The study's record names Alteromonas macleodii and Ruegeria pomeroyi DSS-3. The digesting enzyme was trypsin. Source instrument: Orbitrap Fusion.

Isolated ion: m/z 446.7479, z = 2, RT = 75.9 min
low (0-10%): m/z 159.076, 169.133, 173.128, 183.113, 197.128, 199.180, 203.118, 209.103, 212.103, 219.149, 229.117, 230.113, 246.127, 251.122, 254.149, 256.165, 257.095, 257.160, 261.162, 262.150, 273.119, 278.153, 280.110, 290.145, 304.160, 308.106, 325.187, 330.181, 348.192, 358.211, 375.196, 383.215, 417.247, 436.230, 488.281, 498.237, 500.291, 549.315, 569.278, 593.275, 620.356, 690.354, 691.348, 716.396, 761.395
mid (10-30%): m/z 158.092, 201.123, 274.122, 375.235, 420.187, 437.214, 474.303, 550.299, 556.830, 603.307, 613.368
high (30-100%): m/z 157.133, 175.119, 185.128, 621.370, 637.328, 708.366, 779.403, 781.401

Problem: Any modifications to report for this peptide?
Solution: None to report.

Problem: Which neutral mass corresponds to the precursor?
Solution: Taking the proton mass 1.00728 off the m/z and then multiplying by 2 gives 891.481 Da.

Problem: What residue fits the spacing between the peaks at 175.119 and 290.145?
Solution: It works out to 115.026, which fits aspartate (D) (residue mass 115.027).

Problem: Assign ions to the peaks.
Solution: a2 157.133 | y1-NH3 158.092 | int AS 159.076 | int SL-CO 173.128 | y1 175.119 | int SL-H2O 183.113 | b2 185.128 | int SL 201.123 | int AAS-H2O 212.103 | int AAS 230.113 | b3 256.165 | y2-NH3 273.119 | y2 290.145 | b4-H2O 325.187 | int SLF-H2O 330.181 | int SLF 348.192 | y3-NH3 420.187 | y3 437.214 | y4 550.299 | y5 637.328 | y6-H2O 690.354 | y6 708.366 | y7-H2O 761.395 | y7 779.403

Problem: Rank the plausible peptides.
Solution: LAASLFDR (confidence 99%)
Probable second peptide in the scan: LAHNLAIDLAER [z=3] - y2 304.160 | y3 375.196 | b4 436.230 | y4 488.281 | b5 549.315 | y5 603.307 | y6 716.396